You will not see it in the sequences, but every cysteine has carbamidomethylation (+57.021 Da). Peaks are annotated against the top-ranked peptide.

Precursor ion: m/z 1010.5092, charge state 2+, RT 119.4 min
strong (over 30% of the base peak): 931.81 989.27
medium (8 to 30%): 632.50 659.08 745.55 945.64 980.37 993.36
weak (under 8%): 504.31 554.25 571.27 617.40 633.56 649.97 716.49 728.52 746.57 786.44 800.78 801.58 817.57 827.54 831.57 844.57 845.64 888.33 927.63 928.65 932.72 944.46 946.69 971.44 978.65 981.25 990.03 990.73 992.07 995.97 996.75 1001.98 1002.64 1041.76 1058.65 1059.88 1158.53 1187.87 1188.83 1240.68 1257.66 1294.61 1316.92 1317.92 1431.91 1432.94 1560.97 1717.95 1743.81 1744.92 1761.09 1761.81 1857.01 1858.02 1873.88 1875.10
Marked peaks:
632.50: y5
745.55: y6 +L
844.57: y7 +V
945.64: y8 +T
1187.87: y10 +EL
1316.92: y11 +E
659.08: y11^2
1431.91: y12 +D
716.49: y12^2
1560.97: y13 +E
831.57: y14^2 +T
931.81: y16^2 +SL
1873.88: b16
728.52: y6-NH3
827.54: y7-NH3
927.63: y8-H2O
928.65: y8-NH3
1041.76: y9-NH3
571.27: b5-H2O
944.46: b8-H2O
1158.53: b10-H2O
1257.66: b11-H2O
1743.81: b15-NH3
1857.01: b16-NH3
633.56: y5 iso1
746.57: y6 iso1
845.64: y7 iso1
946.69: y8 iso1
1188.83: y10 iso1
1317.92: y11 iso1
1432.94: y12 iso1
1744.92: b15-NH3 iso1
1858.02: b16-NH3 iso1
Likeliest peptide: (carb)-DSLTEDEELTVLSRELK (0.85)
Modifications: carbamylation on the N-terminus; Elemental formula: C84H142N22O35; Calculated mass: 2019.0008 Da; Precursor mass error: +1.5 ppm; Share of listed intensity explained: 47%; Protein match: Uncharacterized protein YqeY (yqeY, P54464); Protein positions: 43-59; Neutral mass: 2019.004 Da; Residues whose order the peaks leave open: S2-L3, E8-L9, S13-L16

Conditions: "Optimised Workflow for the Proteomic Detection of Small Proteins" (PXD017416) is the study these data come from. Sample organism: Bacillus subtilis subsp. subtilis str. 168. Recorded for this sample: strain: 168 trp+; material: cells; extract: Lys-C digest; method: LTQ Orbitrap Elite, CID. For these spectra the fragmentation method was CID. MS2 resolution: low (0.5 m/z tolerance).